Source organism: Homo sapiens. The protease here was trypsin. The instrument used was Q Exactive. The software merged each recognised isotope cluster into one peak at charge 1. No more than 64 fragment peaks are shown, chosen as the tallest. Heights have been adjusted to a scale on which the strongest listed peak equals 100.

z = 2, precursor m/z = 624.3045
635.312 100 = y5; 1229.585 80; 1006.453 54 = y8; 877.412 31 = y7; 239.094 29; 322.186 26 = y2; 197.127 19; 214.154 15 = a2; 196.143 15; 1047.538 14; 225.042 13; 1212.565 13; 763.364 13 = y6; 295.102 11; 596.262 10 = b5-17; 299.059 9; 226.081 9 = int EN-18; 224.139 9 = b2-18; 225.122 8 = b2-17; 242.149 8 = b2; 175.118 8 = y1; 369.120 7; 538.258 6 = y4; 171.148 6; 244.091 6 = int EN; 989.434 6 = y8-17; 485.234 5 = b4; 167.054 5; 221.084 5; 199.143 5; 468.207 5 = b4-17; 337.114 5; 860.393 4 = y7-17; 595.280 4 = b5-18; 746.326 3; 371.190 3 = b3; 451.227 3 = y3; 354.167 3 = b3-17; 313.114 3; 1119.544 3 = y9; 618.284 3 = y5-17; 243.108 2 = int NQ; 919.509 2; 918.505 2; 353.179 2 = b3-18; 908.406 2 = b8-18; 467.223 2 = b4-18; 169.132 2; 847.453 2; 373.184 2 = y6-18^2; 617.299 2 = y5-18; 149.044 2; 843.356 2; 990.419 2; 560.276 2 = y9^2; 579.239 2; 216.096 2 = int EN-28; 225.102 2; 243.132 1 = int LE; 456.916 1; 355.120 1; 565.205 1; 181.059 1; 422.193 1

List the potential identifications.
QLENQPSEFR
Conf.: very high